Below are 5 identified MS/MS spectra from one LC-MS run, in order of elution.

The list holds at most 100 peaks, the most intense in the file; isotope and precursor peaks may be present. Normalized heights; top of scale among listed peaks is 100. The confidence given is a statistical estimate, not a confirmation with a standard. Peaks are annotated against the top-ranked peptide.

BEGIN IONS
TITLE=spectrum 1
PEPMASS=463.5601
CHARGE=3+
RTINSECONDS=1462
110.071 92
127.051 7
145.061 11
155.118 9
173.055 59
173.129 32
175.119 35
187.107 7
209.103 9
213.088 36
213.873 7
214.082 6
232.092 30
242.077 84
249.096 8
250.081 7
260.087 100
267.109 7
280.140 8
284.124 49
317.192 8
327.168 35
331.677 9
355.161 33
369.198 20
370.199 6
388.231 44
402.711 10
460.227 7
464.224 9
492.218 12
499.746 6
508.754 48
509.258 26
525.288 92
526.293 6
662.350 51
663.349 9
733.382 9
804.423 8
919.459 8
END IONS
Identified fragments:
y1	175.119
y3	317.192
y4	388.231
y5	525.288
y6	662.350
y6++	331.677
y7	733.382
y8	804.423
y8++	402.711
y9	919.459
y9++	460.227
y10++	508.754
b2	173.055
b3	260.087
y10-H2O++	499.746
b3-H2O	242.077
b4-H2O	355.161
b10-H2O++	492.218
a2	145.061
a3	232.092
int(AH)	209.103
int(PD)	213.088
int(AAH)	280.140
int(PDA)	284.124
immonium H	110.071
y10++ M+1	509.258
y5 M+1	526.293
y6 M+1	663.349
Peptide call: DGSIPDAAHHAAAR, probability 0.99
Explained intensity: 85%
Cleavages seen: 11 of 13
Observed mass: 1387.658 Da

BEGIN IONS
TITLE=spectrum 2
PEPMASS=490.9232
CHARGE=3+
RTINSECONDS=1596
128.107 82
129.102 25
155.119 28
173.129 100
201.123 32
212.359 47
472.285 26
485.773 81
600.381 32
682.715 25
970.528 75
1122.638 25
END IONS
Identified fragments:
y4	472.285
y5	600.381
y9	970.528
y9++	485.773
b2	201.123
a2	173.129
Peptide call: VTGQDPGTDKSLPR, probability 0.90
Explained intensity: 60%
Cleavages seen: 4 of 13
Observed mass: 1469.748 Da

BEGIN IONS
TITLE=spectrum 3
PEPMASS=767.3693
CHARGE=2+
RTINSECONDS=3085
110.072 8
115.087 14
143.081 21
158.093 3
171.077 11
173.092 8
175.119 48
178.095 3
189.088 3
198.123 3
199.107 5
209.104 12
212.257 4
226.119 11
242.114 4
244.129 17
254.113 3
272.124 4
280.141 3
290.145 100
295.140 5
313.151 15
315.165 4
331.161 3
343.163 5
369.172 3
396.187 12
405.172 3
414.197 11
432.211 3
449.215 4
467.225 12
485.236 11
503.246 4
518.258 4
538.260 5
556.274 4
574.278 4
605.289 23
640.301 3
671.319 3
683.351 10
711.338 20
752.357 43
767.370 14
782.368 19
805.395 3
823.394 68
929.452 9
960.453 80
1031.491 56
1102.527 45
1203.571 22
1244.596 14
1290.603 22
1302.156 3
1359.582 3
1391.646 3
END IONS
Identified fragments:
y1	175.119
y2	290.145
y3	405.172
y4	518.258
y5	605.289
y6	752.357
y7	823.394
y8	960.453
y9	1031.491
y10	1102.527
y11	1203.571
y12	1290.603
y13	1391.646
b2	143.081
b3	244.129
b4	331.161
b5	432.211
b6	503.246
b7	574.278
b8	711.338
b10	929.452
b13	1244.596
y1-NH3	158.093
b3-H2O	226.119
b4-H2O	313.151
b5-H2O	414.197
b6-H2O	485.236
b7-H2O	556.274
a2	115.087
a8	683.351
prec++	767.370
int(TS-H2O)	171.077
int(AT)	173.092
int(TS)	189.088
int(AH)	209.104
int(AAH)	280.141
immonium H	110.072
Peptide call: AATSTAAHAFSLDDR, probability 0.99
Explained intensity: 87%
Cleavages seen: 13 of 14
From protein: Amidohydrolase (DC432_14890, A0A2T7VZK8)
Observed mass: 1532.724 Da

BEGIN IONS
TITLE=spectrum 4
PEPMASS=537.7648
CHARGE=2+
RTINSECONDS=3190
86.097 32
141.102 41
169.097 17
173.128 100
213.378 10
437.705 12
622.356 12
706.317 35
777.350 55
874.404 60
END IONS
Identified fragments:
y5	706.317
y6	777.350
y7	874.404
y7++	437.705
a2	173.128
int(PA-CO)	141.102
int(PA)	169.097
immonium L/I	86.097
Peptide call: SIPAEESWR, probability 0.90
Explained intensity: 94%
Cleavages seen: 3 of 8
Observed mass: 1073.515 Da

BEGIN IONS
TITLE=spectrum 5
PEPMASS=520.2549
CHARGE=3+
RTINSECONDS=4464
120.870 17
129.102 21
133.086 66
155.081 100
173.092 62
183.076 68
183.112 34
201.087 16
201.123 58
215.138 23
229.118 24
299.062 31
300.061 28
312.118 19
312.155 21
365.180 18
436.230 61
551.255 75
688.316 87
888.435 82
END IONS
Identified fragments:
y3	436.230
y4	551.255
y5	688.316
y7	888.435
b2	201.087
b2-H2O	183.076
b3-H2O	312.118
a2	173.092
int(LS-H2O)	183.112
int(LS)	201.123
int(EV)	229.118
Peptide call: EAEVELSLHDFNR, probability 0.90
Explained intensity: 64%
Cleavages seen: 5 of 12
From protein: Dihydroxy-acid dehydratase (ilvD, A0ACD4B1S8)
Observed mass: 1557.743 Da

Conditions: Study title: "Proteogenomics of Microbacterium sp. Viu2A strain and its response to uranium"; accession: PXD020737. The analysed material came from Microbacterium sp. Shotgun proteomics of the bacterium Microbacterium sp. Viu2A exposed to 10 µM uranyl nitrate versus an unexposed control. Cells were sampled 30 min, 4 h and 24 h after exposure, and proteins were identified against a database derived from the strain's complete genome. Conditions of this sample: strain: Viu2A. The digesting enzyme was trypsin. Mass spectrometer: Q Exactive HF.